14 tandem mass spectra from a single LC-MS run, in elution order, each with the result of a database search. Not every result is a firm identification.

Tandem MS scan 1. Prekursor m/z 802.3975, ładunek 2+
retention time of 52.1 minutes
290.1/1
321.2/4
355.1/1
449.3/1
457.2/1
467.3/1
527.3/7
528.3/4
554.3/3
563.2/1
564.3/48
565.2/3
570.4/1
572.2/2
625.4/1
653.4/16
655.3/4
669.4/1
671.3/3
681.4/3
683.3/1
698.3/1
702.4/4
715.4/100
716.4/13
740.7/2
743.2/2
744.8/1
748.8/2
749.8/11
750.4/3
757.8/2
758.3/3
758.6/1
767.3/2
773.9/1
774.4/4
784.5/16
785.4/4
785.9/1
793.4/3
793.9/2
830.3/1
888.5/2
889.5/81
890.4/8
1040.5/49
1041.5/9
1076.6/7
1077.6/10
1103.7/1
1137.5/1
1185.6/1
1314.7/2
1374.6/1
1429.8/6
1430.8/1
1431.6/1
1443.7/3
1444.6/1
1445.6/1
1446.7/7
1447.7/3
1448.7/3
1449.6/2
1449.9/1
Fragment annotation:
| m/z | ion |
|---|---|
| 715.4 | y6 |
| 1040.5 | y9 |
| 564.3 | b3 |
| 774.4 | b5 |
| 889.5 | b6 |
| 1314.7 | b10 |
| 1429.8 | b11 |
| 793.4 | p-H2O^2+ |
| 565.2 | b3 isotope |
| 716.4 | y6 isotope |
| 890.4 | b6 isotope |
| 1041.5 | y9 isotope |
| 1430.8 | b11 isotope |
Best candidate: (tmtpro)-GSDPLDPAQEDR (secure, 99%)
Precursor mass error: -0.4 ppm | Bond coverage: 5 of 11 | From protein: RNA polymerase sigma factor (KY5_2776c, A0A291Q8P3)

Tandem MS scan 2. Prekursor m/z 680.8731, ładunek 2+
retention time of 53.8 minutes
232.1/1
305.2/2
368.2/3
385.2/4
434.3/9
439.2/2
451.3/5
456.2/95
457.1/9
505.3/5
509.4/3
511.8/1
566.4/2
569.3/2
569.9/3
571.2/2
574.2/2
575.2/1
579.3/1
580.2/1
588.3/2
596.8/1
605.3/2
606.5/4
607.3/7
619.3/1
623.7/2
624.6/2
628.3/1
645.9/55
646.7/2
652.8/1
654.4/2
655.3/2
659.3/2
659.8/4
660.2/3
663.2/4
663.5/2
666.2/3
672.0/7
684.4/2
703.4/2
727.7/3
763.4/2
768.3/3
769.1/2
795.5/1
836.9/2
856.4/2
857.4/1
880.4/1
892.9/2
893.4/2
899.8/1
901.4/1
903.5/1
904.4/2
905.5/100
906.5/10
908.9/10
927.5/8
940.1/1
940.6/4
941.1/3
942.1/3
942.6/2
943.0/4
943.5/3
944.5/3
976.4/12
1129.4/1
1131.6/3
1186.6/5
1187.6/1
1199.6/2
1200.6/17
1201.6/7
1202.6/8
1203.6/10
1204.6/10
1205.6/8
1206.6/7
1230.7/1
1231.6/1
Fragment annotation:
| m/z | ion |
|---|---|
| 385.2 | y3 |
| 456.2 | y4 |
| 684.4 | y6 |
| 856.4 | y8 |
| 927.5 | y9 |
| 434.3 | b1 |
| 505.3 | b2 |
| 905.5 | b6 |
| 976.4 | b7 |
| 1186.6 | b9 |
| 368.2 | y3-NH3 |
| 672.0 | p-H2O^2+ |
| 457.1 | y4 isotope |
| 857.4 | y8 isotope |
| 906.5 | b6 isotope |
| 1187.6 | b9 isotope |
Best candidate: (tmtpro)-EAGDLDAPIR (secure, 99%)
Precursor mass error: -0.2 ppm | Bond coverage: 6 of 9 | From protein: Putative ntegral membrane protein (KY5_4877, A0A291QEN4)

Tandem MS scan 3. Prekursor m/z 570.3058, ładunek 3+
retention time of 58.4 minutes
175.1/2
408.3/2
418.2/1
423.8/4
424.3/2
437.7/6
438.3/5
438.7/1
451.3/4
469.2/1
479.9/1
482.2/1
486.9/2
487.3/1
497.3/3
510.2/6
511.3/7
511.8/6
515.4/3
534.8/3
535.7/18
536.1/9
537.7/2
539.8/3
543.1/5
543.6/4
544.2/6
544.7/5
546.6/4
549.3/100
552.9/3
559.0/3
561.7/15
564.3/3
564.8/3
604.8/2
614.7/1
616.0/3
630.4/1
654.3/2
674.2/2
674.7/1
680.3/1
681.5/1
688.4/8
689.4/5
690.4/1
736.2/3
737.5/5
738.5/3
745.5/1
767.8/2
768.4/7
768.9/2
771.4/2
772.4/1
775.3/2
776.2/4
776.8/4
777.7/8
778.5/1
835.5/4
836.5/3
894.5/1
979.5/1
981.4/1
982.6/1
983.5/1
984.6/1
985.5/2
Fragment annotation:
| m/z | ion |
|---|---|
| 688.4 | y6 |
| 835.5 | y7 |
| 486.9 | y8^2+ |
| 515.4 | y9^2+ |
| 737.5 | b4 |
| 511.3 | b6^2+ |
| 539.8 | b7^2+ |
| 689.4 | y6 isotope |
| 738.5 | b4 isotope |
Best candidate: (tmtpro)-LVYGHM(ox)GEVLDR (probable, 90%)
Precursor mass error: +1.0 ppm | Bond coverage: 5 of 11

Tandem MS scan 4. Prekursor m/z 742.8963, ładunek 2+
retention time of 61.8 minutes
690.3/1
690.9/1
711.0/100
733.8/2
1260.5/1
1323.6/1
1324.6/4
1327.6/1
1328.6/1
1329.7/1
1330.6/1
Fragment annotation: no assignments
Best candidate: (tmtpro)-SQSAM(ox)VSWIR (uncertain, 60%)

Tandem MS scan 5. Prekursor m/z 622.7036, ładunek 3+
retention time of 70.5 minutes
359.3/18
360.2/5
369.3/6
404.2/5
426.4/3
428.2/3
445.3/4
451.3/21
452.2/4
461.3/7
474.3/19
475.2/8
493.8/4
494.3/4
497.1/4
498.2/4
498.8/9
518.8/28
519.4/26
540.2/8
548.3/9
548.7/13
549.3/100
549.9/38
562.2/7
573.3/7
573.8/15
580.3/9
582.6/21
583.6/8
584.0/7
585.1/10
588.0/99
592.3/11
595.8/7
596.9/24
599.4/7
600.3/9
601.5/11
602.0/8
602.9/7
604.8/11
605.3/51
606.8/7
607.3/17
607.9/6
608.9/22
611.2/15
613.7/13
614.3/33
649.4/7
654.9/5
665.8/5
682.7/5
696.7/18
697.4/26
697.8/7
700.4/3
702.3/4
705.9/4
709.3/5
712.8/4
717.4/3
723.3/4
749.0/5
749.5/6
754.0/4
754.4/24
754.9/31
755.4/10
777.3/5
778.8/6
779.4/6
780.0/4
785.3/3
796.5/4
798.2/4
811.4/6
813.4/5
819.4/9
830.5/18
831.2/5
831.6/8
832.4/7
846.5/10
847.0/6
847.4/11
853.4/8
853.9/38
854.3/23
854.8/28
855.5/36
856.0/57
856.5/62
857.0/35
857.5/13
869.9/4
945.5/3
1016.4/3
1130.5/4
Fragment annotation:
| m/z | ion |
|---|---|
| 359.3 | y3 |
| 474.3 | y4 |
| 702.3 | y6 |
| 830.5 | y7 |
| 945.5 | y8 |
| 518.8 | b4^2+ |
| 697.4 | b7^2+ |
| 754.9 | b8^2+ |
| 846.5 | b10^2+ |
| 360.2 | y3 isotope |
| 475.2 | y4 isotope |
Best candidate: (tmtpro)-K(tmtpro)LADQLDDLAR (probable, 90%)
Precursor mass error: +1.2 ppm | Bond coverage: 6 of 10 | From protein: Aminopeptidase N (KY5_1979c, A0A291Q691)

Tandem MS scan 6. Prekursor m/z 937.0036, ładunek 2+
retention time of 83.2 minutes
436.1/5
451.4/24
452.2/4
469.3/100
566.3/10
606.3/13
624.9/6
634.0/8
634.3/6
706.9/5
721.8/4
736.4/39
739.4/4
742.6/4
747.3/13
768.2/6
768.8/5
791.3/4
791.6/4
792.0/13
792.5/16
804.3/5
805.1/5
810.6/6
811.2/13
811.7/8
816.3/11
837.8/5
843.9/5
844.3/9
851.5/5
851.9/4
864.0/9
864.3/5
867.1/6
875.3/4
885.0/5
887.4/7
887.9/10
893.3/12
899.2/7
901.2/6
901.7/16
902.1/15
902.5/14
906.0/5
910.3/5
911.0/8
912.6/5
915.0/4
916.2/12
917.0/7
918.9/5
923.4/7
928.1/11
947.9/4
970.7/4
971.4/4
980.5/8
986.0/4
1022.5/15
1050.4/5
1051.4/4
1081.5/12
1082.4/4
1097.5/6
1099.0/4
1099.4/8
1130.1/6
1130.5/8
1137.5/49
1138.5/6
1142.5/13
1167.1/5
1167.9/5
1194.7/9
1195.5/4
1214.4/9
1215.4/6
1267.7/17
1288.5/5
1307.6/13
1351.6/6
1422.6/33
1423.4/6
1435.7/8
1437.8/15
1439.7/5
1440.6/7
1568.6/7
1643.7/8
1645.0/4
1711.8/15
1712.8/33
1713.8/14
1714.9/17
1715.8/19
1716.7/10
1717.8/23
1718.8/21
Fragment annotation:
| m/z | ion |
|---|---|
| 451.4 | y1 |
| 566.3 | y2 |
| 736.4 | y4 |
| 851.5 | y5 |
| 980.5 | y6 |
| 1081.5 | y7 |
| 1267.7 | y8 |
| 1437.8 | y10 |
| 436.1 | b1 |
| 606.3 | b3 |
| 792.5 | b4 |
| 893.3 | b5 |
| 1022.5 | b6 |
| 1137.5 | b7 |
| 1194.7 | b8 |
| 1307.6 | b9 |
| 1422.6 | b10 |
| 928.1 | p-H2O^2+ |
| 452.2 | y1 isotope |
| 1082.4 | y7 isotope |
| 1138.5 | b7 isotope |
| 1195.5 | b8 isotope |
| 1423.4 | b10 isotope |
Best candidate: (tmtpro)-MGLWTEDGLDK(tmtpro) (secure, 99%)
Precursor mass error: -1.2 ppm | Bond coverage: 9 of 10 | From protein: Maltodextrin glucosidase (KY5_1495c, A0A291Q4T6)

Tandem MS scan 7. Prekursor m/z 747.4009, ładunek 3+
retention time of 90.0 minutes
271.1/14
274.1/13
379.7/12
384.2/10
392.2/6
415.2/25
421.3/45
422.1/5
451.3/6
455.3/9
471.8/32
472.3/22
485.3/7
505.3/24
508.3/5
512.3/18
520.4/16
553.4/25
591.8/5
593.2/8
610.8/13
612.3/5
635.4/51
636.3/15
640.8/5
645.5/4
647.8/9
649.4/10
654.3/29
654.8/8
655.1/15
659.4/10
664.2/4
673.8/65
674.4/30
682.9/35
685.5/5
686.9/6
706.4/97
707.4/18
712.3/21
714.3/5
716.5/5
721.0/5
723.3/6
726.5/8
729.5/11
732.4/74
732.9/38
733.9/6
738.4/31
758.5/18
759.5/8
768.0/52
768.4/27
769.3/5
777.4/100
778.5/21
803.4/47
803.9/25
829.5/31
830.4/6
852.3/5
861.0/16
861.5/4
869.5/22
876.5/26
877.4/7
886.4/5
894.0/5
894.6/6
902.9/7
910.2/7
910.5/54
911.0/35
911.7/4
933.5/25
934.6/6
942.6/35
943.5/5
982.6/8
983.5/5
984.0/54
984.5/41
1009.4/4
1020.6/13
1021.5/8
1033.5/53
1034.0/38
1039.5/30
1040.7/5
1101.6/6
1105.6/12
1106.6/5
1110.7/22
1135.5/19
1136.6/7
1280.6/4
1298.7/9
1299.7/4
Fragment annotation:
| m/z | ion |
|---|---|
| 274.1 | y2 |
| 421.3 | y3 |
| 520.4 | y4 |
| 635.4 | y5 |
| 706.4 | y6 |
| 777.4 | y7 |
| 876.5 | y8 |
| 933.5 | y9 |
| 1020.6 | y10 |
| 1135.5 | y11 |
| 1298.7 | y12 |
| 505.3 | b2 |
| 659.4 | b4 |
| 758.5 | b5 |
| 829.5 | b6 |
| 942.6 | b7 |
| 1105.6 | b8 |
| 610.8 | b9^2+ |
| 654.3 | b10^2+ |
| 682.9 | b11^2+ |
| 732.4 | b12^2+ |
| 768.0 | b13^2+ |
| 803.4 | b14^2+ |
| 861.0 | b15^2+ |
| 910.5 | b16^2+ |
| 984.0 | b17^2+ |
| 1033.5 | b18^2+ |
| 1280.6 | y12-H2O |
| 645.5 | b10-H2O^2+ |
| 673.8 | b11-H2O^2+ |
| 422.1 | y3 isotope |
| 636.3 | y5 isotope |
| 707.4 | y6 isotope |
| 778.5 | y7 isotope |
| 830.4 | b6 isotope |
| 877.4 | y8 isotope |
| 934.6 | y9 isotope |
| 943.5 | b7 isotope |
| 1021.5 | y10 isotope |
| 1106.6 | b8 isotope |
| 1136.6 | y11 isotope |
| 1299.7 | y12 isotope |
Best candidate: (tmtpro)-AEPGVALYDSGVAADVFVR (secure, 99%)
Precursor mass error: -0.0 ppm | Bond coverage: 16 of 18 | From protein: Alpha-glucosidase (KY5_1123, A0A291Q332)

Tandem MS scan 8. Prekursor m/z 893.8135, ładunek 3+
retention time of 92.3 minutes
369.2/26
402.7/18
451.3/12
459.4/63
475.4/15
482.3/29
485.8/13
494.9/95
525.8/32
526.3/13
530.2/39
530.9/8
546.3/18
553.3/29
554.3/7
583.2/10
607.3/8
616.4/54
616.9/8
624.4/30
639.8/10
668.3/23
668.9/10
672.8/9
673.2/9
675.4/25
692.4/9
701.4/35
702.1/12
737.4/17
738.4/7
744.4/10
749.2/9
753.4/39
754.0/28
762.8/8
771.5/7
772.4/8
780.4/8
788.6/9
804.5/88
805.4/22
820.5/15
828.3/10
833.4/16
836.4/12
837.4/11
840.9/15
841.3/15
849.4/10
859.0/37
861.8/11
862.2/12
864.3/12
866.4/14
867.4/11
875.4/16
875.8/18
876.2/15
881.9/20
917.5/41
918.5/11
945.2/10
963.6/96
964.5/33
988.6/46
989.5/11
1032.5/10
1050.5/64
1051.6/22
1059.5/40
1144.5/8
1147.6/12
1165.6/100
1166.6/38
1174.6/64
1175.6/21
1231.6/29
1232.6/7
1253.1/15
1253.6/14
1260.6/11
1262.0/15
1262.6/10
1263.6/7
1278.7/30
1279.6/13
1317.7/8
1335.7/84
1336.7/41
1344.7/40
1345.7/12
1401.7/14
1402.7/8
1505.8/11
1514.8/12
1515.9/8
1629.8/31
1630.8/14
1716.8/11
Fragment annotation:
| m/z | ion |
|---|---|
| 369.2 | y3 |
| 482.3 | y4 |
| 553.3 | y5 |
| 624.4 | y6 |
| 737.4 | y7 |
| 866.4 | y8 |
| 963.6 | y9 |
| 1050.5 | y10 |
| 525.8 | y10^2+ |
| 1165.6 | y11 |
| 1278.7 | y12 |
| 639.8 | y12^2+ |
| 1335.7 | y13 |
| 668.3 | y13^2+ |
| 1505.8 | y15 |
| 753.4 | y15^2+ |
| 881.9 | y18^2+ |
| 475.4 | b2 |
| 546.3 | b3 |
| 675.4 | b4 |
| 804.5 | b5 |
| 917.5 | b6 |
| 459.4 | b6^2+ |
| 988.6 | b7 |
| 1059.5 | b8 |
| 1174.6 | b9 |
| 1231.6 | b10 |
| 616.4 | b10^2+ |
| 1344.7 | b11 |
| 1401.7 | b12 |
| 701.4 | b12^2+ |
| 1514.8 | b13 |
| 1629.8 | b14 |
| 1716.8 | b15 |
| 859.0 | b15^2+ |
| 1253.1 | b23^2+ |
| 607.3 | y6-NH3 |
| 1260.6 | y12-H2O |
| 1317.7 | y13-H2O |
| 1144.5 | y23-NH3^2+ |
| 692.4 | b12-H2O^2+ |
| 554.3 | y5 isotope |
| 738.4 | y7 isotope |
| 805.4 | b5 isotope |
| 918.5 | b6 isotope |
| 964.5 | y9 isotope |
| 989.5 | b7 isotope |
| 1051.6 | y10 isotope |
| 1166.6 | y11 isotope |
| 1175.6 | b9 isotope |
| 1232.6 | b10 isotope |
| 1279.6 | y12 isotope |
| 1336.7 | y13 isotope |
| 1345.7 | b11 isotope |
| 1402.7 | b12 isotope |
| 1515.9 | b13 isotope |
| 1630.8 | b14 isotope |
Best candidate: (tmtpro)-AVAEELAADGLGLDSPELAAIGHR (secure, 99%)
Precursor mass error: -0.5 ppm | Bond coverage: 21 of 23 | From protein: Acetate kinase (ackA, A0A291QG80)

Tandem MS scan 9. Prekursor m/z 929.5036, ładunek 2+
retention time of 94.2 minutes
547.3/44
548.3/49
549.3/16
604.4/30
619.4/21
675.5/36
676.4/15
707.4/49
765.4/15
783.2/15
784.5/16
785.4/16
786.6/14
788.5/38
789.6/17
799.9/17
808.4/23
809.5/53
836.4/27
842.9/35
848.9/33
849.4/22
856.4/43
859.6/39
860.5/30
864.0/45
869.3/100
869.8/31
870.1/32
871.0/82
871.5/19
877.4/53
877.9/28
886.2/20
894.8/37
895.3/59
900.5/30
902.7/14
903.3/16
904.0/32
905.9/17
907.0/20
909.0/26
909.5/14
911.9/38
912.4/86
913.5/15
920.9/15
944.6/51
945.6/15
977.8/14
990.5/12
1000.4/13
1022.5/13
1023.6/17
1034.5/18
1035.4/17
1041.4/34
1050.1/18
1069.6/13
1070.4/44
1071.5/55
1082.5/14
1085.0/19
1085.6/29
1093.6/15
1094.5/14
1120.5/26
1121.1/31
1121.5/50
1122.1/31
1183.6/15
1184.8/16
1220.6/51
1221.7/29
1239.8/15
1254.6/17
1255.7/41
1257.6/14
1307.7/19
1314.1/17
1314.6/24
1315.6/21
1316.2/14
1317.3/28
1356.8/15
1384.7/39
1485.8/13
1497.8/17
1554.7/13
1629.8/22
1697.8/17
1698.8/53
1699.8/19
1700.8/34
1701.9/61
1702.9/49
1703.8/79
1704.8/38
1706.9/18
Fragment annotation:
| m/z | ion |
|---|---|
| 765.4 | y6 |
| 836.4 | y7 |
| 1070.4 | y9 |
| 1183.6 | y10 |
| 1254.6 | y11 |
| 604.4 | b3 |
| 675.5 | b4 |
| 788.5 | b5 |
| 859.6 | b6 |
| 1022.5 | b7 |
| 1093.6 | b8 |
| 676.4 | b4 isotope |
| 789.6 | b5 isotope |
Best candidate: (tmtpro)-GLEAIAYAYVEQAR (probable, 90%)
Precursor mass error: -1.6 ppm | Bond coverage: 6 of 13 | From protein: Aldehyde dehydrogenase, PaaZ (KY5_4116c, A0A291QCD0)

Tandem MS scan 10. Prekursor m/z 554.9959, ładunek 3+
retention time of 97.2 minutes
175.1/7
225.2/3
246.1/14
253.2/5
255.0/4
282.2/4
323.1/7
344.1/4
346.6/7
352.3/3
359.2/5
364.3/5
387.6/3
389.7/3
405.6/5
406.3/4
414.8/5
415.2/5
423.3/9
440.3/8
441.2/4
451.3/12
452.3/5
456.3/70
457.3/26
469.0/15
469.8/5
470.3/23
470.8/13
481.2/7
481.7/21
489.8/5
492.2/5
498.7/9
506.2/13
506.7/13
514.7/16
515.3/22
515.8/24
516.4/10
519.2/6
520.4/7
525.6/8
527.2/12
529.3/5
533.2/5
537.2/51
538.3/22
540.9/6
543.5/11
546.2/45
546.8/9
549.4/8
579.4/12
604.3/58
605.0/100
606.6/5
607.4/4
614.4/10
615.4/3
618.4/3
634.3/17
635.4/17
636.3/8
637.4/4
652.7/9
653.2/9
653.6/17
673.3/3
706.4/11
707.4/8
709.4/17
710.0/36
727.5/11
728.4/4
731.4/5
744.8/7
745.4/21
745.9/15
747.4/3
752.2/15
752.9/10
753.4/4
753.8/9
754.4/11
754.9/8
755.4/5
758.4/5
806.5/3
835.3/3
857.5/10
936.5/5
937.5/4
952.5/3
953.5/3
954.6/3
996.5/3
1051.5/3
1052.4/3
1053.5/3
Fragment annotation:
| m/z | ion |
|---|---|
| 175.1 | y1 |
| 246.1 | y2 |
| 359.2 | y3 |
| 506.2 | y4 |
| 706.4 | y6 |
| 835.3 | y7 |
| 936.5 | y8 |
| 469.0 | y8^2+ |
| 525.6 | y9^2+ |
| 614.4 | b3 |
| 727.5 | b4 |
| 515.3 | b7^2+ |
| 579.4 | b8^2+ |
| 653.2 | b9^2+ |
| 745.4 | b11^2+ |
| 470.3 | b6-H2O^2+ |
| 709.4 | b10^2+ or b4-H2O |
| 615.4 | b3 isotope |
| 728.4 | b4 isotope |
Best candidate: (tmtpro)-VPIITEAEFLAR (probable, 90%)
Precursor mass error: -1.1 ppm | Bond coverage: 9 of 11

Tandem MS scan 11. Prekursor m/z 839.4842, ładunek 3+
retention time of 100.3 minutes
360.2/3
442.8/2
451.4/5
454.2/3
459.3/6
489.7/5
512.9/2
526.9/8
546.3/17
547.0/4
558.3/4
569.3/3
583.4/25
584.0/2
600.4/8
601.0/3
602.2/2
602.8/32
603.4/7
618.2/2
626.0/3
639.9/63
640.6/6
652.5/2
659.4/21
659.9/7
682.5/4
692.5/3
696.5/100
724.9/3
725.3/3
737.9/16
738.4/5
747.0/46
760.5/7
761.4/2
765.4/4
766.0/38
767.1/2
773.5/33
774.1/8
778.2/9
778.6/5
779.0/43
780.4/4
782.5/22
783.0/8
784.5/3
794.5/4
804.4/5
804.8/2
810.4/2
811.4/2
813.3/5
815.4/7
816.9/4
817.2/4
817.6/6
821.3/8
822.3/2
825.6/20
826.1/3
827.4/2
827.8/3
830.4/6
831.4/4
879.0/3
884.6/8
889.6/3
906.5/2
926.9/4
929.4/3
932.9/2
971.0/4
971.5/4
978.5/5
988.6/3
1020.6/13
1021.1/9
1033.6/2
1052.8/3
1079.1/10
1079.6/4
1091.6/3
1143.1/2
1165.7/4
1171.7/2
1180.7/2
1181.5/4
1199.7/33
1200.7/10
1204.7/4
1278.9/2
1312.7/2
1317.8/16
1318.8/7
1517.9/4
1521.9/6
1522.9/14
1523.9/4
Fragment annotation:
| m/z | ion |
|---|---|
| 360.2 | y3 |
| 459.3 | y4 |
| 558.3 | y5 |
| 659.4 | y6 |
| 760.5 | y7 |
| 1199.7 | y12 |
| 600.4 | y12^2+ |
| 1312.7 | y13 |
| 810.4 | b5 |
| 978.5 | b7 |
| 1091.6 | b8 |
| 546.3 | b8^2+ |
| 1204.7 | b9 |
| 602.8 | b9^2+ |
| 1317.8 | b10 |
| 1079.1 | b19^2+ |
| 778.2 | b13-H2O^2+ |
| 1020.6 | b18-H2O^2+ |
| 782.5 | a5 |
| 761.4 | y7 isotope |
| 1200.7 | y12 isotope |
| 1318.8 | b10 isotope |
Best candidate: (tmtpro)-VGYADPALLLPTGIATTVVQGR (probable, 90%)
Precursor mass error: -1.1 ppm | Bond coverage: 10 of 21 | From protein: Putative lipase/esterase (KY5_4260, A0A291QCH5)

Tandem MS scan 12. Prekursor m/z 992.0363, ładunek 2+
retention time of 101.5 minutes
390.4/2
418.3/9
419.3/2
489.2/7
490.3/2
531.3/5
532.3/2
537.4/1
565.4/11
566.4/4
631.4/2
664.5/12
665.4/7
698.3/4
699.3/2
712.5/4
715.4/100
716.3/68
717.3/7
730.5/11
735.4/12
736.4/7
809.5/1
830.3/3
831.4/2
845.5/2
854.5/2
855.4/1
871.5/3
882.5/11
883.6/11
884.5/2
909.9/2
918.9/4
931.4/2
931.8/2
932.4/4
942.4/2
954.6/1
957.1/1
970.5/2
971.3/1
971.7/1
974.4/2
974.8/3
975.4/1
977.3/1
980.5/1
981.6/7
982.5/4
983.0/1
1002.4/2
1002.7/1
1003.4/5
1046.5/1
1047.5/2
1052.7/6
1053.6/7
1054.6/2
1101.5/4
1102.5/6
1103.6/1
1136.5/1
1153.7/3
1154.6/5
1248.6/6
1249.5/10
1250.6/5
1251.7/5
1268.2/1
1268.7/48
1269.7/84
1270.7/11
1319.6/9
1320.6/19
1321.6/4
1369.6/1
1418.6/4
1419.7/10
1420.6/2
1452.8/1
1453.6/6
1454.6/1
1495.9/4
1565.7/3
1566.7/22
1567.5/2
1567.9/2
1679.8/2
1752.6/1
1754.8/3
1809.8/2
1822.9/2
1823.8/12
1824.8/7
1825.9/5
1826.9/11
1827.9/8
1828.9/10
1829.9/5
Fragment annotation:
| m/z | ion |
|---|---|
| 489.2 | y3 |
| 715.4 | y5 |
| 830.3 | y6 |
| 931.4 | y7 |
| 1002.4 | y8 |
| 1101.5 | y9 |
| 1248.6 | y10 |
| 1319.6 | y11 |
| 1418.6 | y12 |
| 1565.7 | y13 |
| 418.3 | b1 |
| 565.4 | b2 |
| 664.5 | b3 |
| 735.4 | b4 |
| 882.5 | b5 |
| 981.6 | b6 |
| 1052.7 | b7 |
| 1153.7 | b8 |
| 1268.7 | b9 |
| 698.3 | y5-NH3 |
| 390.4 | a1 |
| 419.3 | b1 isotope |
| 490.3 | y3 isotope |
| 566.4 | b2 isotope |
| 665.4 | b3 isotope |
| 699.3 | y5-NH3 isotope |
| 736.4 | b4 isotope |
| 982.5 | b6 isotope |
Best candidate: (tmtpro)-LFVAFVATDPEWQR (secure, 99%)
Precursor mass error: -0.3 ppm | Bond coverage: 10 of 13 | From protein: Acetyltransferase, GNAT family (KY5_6454, A0A291QIQ7)

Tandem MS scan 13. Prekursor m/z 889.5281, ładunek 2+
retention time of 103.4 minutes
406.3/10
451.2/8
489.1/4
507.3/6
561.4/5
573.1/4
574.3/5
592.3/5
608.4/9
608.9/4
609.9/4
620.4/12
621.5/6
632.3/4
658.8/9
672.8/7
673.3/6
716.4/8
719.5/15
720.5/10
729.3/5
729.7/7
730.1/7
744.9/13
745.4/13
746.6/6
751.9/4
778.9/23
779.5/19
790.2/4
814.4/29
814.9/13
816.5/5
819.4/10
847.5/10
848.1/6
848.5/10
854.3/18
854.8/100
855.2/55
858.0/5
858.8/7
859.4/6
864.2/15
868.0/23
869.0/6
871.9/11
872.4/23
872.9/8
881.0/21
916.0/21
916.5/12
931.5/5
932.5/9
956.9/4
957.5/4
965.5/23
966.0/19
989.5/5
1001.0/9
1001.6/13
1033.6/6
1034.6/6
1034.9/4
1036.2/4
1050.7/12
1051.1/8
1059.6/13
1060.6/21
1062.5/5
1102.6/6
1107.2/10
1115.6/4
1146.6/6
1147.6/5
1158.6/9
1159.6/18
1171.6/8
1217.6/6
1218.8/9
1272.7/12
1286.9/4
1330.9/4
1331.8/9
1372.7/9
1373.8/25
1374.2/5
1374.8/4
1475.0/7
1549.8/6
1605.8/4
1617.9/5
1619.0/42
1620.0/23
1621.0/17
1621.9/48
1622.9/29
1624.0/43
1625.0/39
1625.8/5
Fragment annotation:
| m/z | ion |
|---|---|
| 561.4 | y5 |
| 632.3 | y6 |
| 745.4 | y7 |
| 931.5 | y8 |
| 1059.6 | y9 |
| 1158.6 | y10 |
| 1372.7 | y12 |
| 406.3 | b1 |
| 507.3 | b2 |
| 620.4 | b3 |
| 719.5 | b4 |
| 847.5 | b5 |
| 1033.6 | b6 |
| 1146.6 | b7 |
| 1217.6 | b8 |
| 1330.9 | b9 |
| 592.3 | a3 |
| 621.5 | b3 isotope |
| 746.6 | y7 isotope |
| 1147.6 | b7 isotope |
Best candidate: (tmtpro)-TTLVQWLALTTAR (probable, 90%)
Precursor mass error: -0.3 ppm | Bond coverage: 9 of 12 | From protein: NACHT domain-containing protein (KY5_6371, A0A291QI41)

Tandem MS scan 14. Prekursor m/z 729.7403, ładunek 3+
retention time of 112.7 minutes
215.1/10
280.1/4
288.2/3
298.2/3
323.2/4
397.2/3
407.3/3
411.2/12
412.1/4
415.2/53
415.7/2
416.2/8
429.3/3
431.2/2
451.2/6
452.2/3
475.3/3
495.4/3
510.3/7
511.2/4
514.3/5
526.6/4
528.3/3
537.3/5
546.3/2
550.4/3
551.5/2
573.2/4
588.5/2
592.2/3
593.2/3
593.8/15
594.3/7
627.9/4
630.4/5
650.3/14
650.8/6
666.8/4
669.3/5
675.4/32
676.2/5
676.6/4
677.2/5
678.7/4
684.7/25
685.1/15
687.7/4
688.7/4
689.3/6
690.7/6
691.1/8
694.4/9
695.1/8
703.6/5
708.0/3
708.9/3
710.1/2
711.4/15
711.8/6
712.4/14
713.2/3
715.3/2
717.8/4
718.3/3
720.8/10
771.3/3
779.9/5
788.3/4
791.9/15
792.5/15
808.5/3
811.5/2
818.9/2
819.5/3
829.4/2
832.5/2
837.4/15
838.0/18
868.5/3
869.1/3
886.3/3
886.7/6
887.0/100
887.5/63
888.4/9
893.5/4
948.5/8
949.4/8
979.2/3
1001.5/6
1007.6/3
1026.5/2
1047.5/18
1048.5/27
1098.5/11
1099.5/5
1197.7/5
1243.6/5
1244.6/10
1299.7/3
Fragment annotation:
| m/z | ion |
|---|---|
| 415.2 | y4 |
| 514.3 | y5 |
| 1001.5 | y9 |
| 475.3 | b2 |
| 546.3 | b3 |
| 675.4 | b4 |
| 829.4 | b6 |
| 593.8 | b9^2+ |
| 1299.7 | b10 |
| 650.3 | b10^2+ |
| 837.4 | b13^2+ |
| 887.0 | b14^2+ |
| 811.5 | b6-H2O |
| 676.2 | b4 isotope |
Best candidate: (tmtpro)-GLAEPGPFLIDC(cam)VVPSLV (probable, 90%)
Precursor mass error: +0.4 ppm | Bond coverage: 8 of 17 | From protein: Acetolactate synthase large subunit (KY5_1529, A0A291Q4Y4)

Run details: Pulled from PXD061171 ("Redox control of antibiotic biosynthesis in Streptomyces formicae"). The sample was prepared from Streptomyces formicae. Experimental condition: material: whole-cell biomass; medium: SFM agar; time: 5 days growth. Protein digestion was performed with trypsin. Measured on Orbitrap Eclipse (CID). Low-resolution MS/MS; allow 0.5 m/z on fragment masses.